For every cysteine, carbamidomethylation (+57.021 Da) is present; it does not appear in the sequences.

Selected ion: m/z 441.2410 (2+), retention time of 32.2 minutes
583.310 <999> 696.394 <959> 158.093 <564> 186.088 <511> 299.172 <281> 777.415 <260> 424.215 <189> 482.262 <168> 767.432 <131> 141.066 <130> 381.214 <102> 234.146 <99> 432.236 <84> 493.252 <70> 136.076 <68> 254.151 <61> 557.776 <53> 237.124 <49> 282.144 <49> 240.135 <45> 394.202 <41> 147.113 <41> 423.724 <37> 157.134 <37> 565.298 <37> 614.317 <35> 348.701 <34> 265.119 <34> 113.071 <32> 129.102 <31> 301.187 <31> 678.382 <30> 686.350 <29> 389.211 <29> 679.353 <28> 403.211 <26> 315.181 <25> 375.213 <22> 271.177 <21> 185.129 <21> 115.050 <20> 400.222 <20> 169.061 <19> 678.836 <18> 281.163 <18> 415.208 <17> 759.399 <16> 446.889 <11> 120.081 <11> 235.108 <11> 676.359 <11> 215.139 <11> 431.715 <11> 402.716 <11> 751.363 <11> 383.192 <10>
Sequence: NAITTFSK
Estimated confidence: very high
Calculated monoisotopic mass: 880.4654 Da
Precursor error: +2.3 ppm
Bonds covered: 7 of 7
Observed mass: 880.467 Da
Order not shown by the fragments: none
Fragment assignments:
120.081 Imm-F
129.102 y1-H2O
147.113 y1
157.134 int AI-CO
158.093 a2
169.061 b2-NH3
185.129 int AI
186.088 b2
215.139 int IT
234.146 y2
235.108 int FS
271.177 a3
281.163 b3-H2O
282.144 b3-NH3
299.172 b3
348.701 y6++
375.213 y7-H2O++
381.214 y3
383.192 b4-NH3
400.222 b4
432.236 precursor-H2O++
482.262 y4
565.298 y5-H2O
583.310 y5
678.382 y6-H2O
696.394 y6
767.432 y7

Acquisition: In terms of species, the sample is from Homo sapiens. Digestion protease: trypsin. The fragments were produced by HCD.